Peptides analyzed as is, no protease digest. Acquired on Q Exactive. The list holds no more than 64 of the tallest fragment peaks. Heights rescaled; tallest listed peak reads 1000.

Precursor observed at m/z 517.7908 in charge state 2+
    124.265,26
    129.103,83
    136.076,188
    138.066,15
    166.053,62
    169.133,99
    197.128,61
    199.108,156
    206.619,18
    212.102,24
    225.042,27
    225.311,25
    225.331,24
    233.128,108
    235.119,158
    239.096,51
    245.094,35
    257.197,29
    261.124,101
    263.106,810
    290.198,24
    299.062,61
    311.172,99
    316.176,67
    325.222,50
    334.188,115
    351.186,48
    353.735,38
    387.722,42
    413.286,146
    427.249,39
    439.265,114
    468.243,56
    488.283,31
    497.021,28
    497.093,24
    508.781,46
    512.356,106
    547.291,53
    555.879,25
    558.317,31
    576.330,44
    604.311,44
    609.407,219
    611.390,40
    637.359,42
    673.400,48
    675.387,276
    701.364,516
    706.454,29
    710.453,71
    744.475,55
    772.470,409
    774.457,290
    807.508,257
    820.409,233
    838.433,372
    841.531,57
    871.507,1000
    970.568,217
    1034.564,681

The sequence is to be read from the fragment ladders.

A neutral mass of 1033.567 Da follows from the precursor at m/z 517.7908 with charge 2+.

Series: y; read from: C-terminus; start: water plus a proton (19.018):
y1 166.053: +147.035 = M(+15.99)
y2 263.106: +97.053 = P
y(n) 547.291: +284.185 = a gap that could be K + R
y(n) 675.387: +128.096 = K
y(n) 774.457: +99.070 = V
y(n) 871.507: +97.050 = P
Gap from the last y ion to MH+: 163.07 = Y

b fragments, read from the N-terminus, starting with one proton (1.007):
b2 261.124: +260.117 = a gap that could be L/I + M(+15.99), or P + Y
b4 488.283: +227.159 = a gap that could be K + V
b6 673.400: +185.117 = a gap that could be G + K
b7 772.470: +99.070 = V
What is left from the last b ion to MH+ less water: 244.09 = a gap that could be M(+15.99) + P

What the steps support is YPVK(185.117 Da)VPM(ox); they leave the rest open.

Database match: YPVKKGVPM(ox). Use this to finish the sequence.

185.117 = KG (calculated 185.116)
Calculated mass 1033.563 Da; observed 1033.567 Da.

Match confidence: secure
What each peak is: 136.076 (imm(Y)) | 166.053 (y1) | 169.133 (internal-PV-28) | 197.128 (internal-PV) | 199.108 (y2-64) | 233.128 (a2) | 245.094 (y2-18) | 257.197 (internal-KK) | 261.124 (b2) | 263.106 (y2) | 325.222 (internal-PVK) | 413.286 (internal-VKKG) | 488.283 (b4) | 508.781 (p-18^2) | 547.291 (y5) | 609.407 (internal-PVKKGV) | 611.390 (y6-64) | 673.400 (b6) | 675.387 (y6) | 710.453 (y7-64) | 744.475 (a7) | 772.470 (b7) | 774.457 (y7) | 807.508 (y8-64) | 871.507 (y8) | 1034.564 (p)